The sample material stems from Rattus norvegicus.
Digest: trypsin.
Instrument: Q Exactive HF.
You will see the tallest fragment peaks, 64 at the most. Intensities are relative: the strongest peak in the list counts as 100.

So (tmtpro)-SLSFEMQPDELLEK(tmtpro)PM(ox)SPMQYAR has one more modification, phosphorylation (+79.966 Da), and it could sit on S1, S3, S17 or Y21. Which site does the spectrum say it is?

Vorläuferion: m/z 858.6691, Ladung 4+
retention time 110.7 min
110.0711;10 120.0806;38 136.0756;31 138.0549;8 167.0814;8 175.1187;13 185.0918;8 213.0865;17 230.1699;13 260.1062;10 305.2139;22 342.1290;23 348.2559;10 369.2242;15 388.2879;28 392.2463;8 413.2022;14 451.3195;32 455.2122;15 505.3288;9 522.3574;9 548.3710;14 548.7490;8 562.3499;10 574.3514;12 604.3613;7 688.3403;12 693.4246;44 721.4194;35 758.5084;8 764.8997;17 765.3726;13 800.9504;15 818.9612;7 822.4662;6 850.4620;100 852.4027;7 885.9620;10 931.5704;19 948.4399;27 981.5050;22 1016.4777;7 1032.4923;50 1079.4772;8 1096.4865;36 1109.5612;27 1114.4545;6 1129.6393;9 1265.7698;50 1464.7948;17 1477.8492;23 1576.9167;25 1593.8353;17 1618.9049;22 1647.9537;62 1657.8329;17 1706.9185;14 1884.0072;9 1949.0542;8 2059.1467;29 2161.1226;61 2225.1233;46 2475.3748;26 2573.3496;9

The fragment evidence, b1 at 392.2463 and b2 at 505.3288, agrees with S3 but not with S1. There is a fit between b5 at 948.4399, y9 at 1096.4865 and y16 at 2225.1233 and S3, and none between b5 at 948.4399, y9 at 1096.4865 and y16 at 2225.1233 and S17. Looking at b5 at 948.4399, y9 at 1096.4865 and y16 at 2225.1233, the match is with S3, not with Y21. Localized to S3: (tmtpro)-SLS(ph)FEMQPDELLEK(tmtpro)PM(ox)SPMQYAR.

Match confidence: 99%
Annotation: [(175.1187, "y1"), (765.3726, "y6"), (852.4027, "y7"), (1096.4865, "y9"), (548.7490, "y9^2+"), (764.8997, "y10^2+"), (1657.8329, "y11"), (885.9620, "y12^2+"), (1884.0072, "y13"), (2225.1233, "y16"), (392.2463, "b1"), (505.3288, "b2"), (948.4399, "b5"), (1079.4772, "b6"), (1032.4923, "y9-CH4SO"), (1464.7948, "y10-CH4SO"), (1593.8353, "y11-CH4SO"), (1706.9185, "y12-CH4SO"), (1949.0542, "y14-CH4SO"), (2161.1226, "y16-CH4SO"), (574.3514, "b3-H3PO4"), (721.4194, "b4-H3PO4"), (850.4620, "b5-H3PO4"), (981.5050, "b6-H3PO4"), (1109.5612, "b7-H3PO4"), (342.1290, "int. PDE"), (455.2122, "int. PDEL"), (120.0806, "immonium F"), (136.0756, "immonium Y"), (305.2139, "cleaved tag")]